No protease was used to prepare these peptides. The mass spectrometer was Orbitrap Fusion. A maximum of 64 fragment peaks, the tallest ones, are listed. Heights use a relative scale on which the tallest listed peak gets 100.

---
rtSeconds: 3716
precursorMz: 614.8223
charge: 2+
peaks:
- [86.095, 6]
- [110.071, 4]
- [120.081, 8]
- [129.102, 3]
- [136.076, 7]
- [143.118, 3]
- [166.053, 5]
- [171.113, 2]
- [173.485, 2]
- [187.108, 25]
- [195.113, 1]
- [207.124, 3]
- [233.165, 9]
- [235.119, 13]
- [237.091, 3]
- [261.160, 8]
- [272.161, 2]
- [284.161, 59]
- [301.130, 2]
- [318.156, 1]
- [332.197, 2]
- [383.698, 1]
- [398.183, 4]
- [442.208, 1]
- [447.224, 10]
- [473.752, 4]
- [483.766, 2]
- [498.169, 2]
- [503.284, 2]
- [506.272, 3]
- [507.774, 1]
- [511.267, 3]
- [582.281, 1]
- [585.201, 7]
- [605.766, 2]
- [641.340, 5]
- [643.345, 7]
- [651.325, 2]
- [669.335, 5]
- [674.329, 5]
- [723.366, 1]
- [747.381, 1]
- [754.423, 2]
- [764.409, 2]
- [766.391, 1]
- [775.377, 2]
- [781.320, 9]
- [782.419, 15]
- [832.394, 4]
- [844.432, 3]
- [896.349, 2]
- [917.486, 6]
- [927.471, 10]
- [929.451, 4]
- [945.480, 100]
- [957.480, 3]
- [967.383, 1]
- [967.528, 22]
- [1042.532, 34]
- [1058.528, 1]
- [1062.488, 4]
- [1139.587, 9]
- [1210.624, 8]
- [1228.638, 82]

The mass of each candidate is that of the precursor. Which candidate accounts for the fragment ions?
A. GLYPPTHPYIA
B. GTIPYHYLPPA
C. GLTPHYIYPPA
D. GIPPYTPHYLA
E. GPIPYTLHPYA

Candidate C: GLTPHYIYPPA. Matched fragment ions of the b and y series: 5 for A, 9 for B, 14 for C, 3 for D and 1 for E.

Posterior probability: 99%
Peak annotations: immonium L/I (86.10); immonium H (110.07); immonium Y (136.08); a2 (143.12); b2 (171.11); y2 (187.11); internal PP (195.11); internal PH-CO (207.12); internal PH (235.12); b3 (272.16); y3 (284.16); internal HY (301.13); internal PHY (398.18); y4 (447.22); b5 (506.27); internal PHYI (511.27); a6 (641.34); b6-H2O (651.33); b6 (669.34); internal PHYIY (674.33); y6 (723.37); a7 (754.42); b7-H2O (764.41); b7 (782.42); a8 (917.49); b8-H2O (927.47); b8 (945.48); y8 (957.48); b9 (1042.53); y9 (1058.53); b10 (1139.59); prec (1228.64)